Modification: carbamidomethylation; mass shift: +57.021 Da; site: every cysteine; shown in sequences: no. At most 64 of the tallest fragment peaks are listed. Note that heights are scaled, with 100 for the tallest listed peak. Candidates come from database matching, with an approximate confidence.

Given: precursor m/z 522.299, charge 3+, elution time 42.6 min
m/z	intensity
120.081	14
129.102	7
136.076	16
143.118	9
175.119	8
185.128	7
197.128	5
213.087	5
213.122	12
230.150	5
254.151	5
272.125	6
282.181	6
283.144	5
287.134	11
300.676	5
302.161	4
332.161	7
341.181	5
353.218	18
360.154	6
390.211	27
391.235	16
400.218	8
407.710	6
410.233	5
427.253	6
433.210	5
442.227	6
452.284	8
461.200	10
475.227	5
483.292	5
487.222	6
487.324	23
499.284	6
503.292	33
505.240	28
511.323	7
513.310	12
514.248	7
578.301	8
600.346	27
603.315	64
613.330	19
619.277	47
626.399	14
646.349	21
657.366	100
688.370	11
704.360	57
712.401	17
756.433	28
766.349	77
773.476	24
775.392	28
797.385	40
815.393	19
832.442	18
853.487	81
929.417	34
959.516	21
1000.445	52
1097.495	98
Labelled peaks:
| m/z | ion |
|---|---|
| 175.119 | y1 |
| 254.151 | int. PVG |
| 287.134 | b3 |
| 300.676 | y6 2+ |
| 353.218 | int. VPVG |
| 400.218 | b4 |
| 499.284 | b5 |
| 503.292 | y5 |
| 600.346 | y6 |
| 613.330 | b6 |
| 657.366 | y7 |
| 712.401 | b7 |
| 756.433 | y8 |
| 853.487 | y9 |
ID: TGQIVNVPVGPGTLGR
Chance of being right: 99%
Calculated monoisotopic mass: 1563.8733 Da | Share of listed intensity explained: 28% | Bond coverage: 10 of 15 | Protein's organism: Chlamydomonas reinhardtii | Precursor neutral mass: 1563.875 Da

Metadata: The sample originates from Chlamydomonas reinhardtii. Conditions of this sample: material: cells, membrane-enriched pellet; treatment: UV-B; time: 16 h; medium: High Salt Medium. Proteins were proteolysed with trypsin. Data acquired on Q Exactive HF.